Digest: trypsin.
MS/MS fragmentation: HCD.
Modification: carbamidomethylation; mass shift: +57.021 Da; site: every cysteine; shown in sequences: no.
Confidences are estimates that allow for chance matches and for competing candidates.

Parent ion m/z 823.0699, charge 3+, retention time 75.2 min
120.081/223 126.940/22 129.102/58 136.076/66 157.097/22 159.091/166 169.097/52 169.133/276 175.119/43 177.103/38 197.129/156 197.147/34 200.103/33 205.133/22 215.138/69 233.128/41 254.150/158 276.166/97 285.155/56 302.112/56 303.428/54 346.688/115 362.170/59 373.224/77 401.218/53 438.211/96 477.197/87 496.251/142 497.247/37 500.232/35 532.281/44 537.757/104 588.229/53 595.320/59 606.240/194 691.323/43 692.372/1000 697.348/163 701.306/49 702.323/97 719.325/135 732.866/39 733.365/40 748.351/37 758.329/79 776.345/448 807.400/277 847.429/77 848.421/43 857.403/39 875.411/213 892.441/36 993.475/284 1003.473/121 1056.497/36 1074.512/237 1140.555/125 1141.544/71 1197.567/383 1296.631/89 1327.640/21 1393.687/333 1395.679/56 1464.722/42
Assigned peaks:
- Imm-F, 120.081
- internal GV-CO, 129.102
- Imm-Y, 136.076
- internal GV, 157.097
- Imm-W, 159.091
- internal AP, 169.097
- internal PV-CO, 169.133
- y1, 175.119
- internal PV, 197.129
- internal QA, 200.103
- internal PVG, 254.150
- y2, 276.166
- internal GVQ, 285.155
- internal WD, 302.112
- y6^2, 346.688
- internal PVGF, 401.218
- b4, 477.197
- y4, 496.251
- y8^2, 497.247
- b5-H2O, 588.229
- y5, 595.320
- b5, 606.240
- y6, 692.372
- y12^2, 697.348
- b6-H2O, 701.306
- internal PVGFWD, 702.323
- b6, 719.325
- y13^2, 732.866
- y13^2 M+1, 733.365
- a7, 748.351
- b7-H2O, 758.329
- b7, 776.345
- y7, 807.400
- b8-H2O, 857.403
- b8, 875.411
- y8, 993.475
- b9, 1003.473
- b10-H2O, 1056.497
- b10, 1074.512
- y9, 1140.555
- y10, 1197.567
- y11, 1296.631
- b13, 1327.640
- y12, 1393.687
- y13, 1464.722
Proposed peptide: AFEEELGVQAPVGFWDPVGYTR
How sure: 99%
Modifications: none
Formula: C115H163N27O34
Calculated mass: 2466.1856 Da
Mass error: +0.9 ppm
Matched intensity: 86%
Bond coverage: 17 of 21
Precursor neutral mass: 2466.188 Da
Residues the ladder does not order: A1-E4, G19-Y20